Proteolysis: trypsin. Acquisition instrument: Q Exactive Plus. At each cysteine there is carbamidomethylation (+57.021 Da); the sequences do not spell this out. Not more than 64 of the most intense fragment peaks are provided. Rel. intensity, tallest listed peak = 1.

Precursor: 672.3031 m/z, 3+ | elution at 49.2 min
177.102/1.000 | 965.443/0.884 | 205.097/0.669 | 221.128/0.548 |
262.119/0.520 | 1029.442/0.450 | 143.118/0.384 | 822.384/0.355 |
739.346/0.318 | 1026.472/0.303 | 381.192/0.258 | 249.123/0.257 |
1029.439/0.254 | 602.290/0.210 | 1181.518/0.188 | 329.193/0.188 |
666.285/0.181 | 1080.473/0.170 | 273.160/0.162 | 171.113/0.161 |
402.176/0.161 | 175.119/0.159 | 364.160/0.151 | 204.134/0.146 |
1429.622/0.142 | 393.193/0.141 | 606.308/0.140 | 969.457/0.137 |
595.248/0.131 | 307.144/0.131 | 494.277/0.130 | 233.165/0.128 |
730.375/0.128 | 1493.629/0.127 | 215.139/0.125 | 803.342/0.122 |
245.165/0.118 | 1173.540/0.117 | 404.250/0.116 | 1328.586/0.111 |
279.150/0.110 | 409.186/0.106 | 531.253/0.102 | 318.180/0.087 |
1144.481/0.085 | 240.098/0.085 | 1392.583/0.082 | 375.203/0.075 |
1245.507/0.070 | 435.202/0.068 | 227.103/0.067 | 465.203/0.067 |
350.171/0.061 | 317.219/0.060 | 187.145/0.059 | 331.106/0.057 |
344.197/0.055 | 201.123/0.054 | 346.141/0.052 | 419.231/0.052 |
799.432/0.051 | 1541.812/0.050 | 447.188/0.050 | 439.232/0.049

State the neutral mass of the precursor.
By the relation M = (m/z − 1.00728) × 3, M is 2013.887 Da.

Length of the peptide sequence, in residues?
The peptide has 18 residues.

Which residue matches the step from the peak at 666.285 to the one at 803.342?
The difference is 137.057, which corresponds to histidine (H), residue mass 137.059.

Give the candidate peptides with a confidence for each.
GFGFITFTDPEHASDAM(+15.99)R (99%)

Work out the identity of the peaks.
  175.12 y1+
  177.10 a2+
  205.10 b2+
  262.12 b3+
  318.18 int. GFI
  329.19 y3-CH4SO+
  350.17 int. TFT
  364.16 int. PEH
  381.19 a4+
  393.19 y3+
  402.18 y7++
  409.19 b4+
  419.23 int. GFIT
  531.25 y5-CH4SO+
  595.25 y5+
  602.29 y6-CH4SO+
  666.29 y6+
  739.35 y7-CH4SO+
  803.34 y7+
  965.44 y9-CH4SO+
  1029.44 y9+
  1080.47 y10-CH4SO+
  1144.48 y10+
  1181.52 y11-CH4SO+
  1245.51 y11+
  1328.59 y12-CH4SO+
  1392.58 y12+
  1493.63 y13+

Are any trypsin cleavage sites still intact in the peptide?
Count: 0.

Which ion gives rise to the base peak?
The peak at m/z 177.102 is the ion a2+, which here means the first 2 residues (GF), charge 1+, minus CO.

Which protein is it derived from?
RNA-binding protein 3 (RBM3, A0A8I3PWB3), residues 48 to 65.

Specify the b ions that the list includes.
b2, b3 and b4.